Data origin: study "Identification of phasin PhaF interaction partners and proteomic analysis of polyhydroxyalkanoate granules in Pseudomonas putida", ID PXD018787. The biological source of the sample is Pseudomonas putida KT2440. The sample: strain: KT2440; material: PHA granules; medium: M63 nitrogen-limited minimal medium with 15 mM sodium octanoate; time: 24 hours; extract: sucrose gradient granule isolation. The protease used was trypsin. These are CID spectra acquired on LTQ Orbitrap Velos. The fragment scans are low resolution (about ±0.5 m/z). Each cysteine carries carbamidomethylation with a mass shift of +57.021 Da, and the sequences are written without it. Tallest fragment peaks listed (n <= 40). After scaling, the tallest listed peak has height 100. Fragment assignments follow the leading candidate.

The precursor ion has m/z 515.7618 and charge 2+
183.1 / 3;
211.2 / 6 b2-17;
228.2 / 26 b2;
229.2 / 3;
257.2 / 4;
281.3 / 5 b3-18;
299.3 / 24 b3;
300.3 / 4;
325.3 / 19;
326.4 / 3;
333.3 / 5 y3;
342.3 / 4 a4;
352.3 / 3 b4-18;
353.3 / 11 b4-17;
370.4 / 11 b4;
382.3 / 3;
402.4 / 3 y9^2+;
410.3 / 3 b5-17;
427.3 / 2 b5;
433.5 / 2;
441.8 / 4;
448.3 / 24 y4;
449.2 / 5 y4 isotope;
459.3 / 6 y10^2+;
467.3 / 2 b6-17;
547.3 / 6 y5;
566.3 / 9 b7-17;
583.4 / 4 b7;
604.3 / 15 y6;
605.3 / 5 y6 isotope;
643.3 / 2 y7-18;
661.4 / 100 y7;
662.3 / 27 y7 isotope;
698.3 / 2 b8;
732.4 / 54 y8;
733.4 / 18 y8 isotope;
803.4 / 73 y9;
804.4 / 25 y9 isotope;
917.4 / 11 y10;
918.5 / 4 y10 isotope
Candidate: INAAGGVN[Deamidated]GEK
Probability correct: 0.99
Modified residues: deamidation on N8
Calculated mass: 1029.5091 Da
Precursor mass error: -0.0 ppm
Cleavages seen: 8 of 10
Protein match: Branched-chain amino acid ABC transporter, periplasmic amino acid-binding protein (BraC-like) (PP_4867, Q88DF8)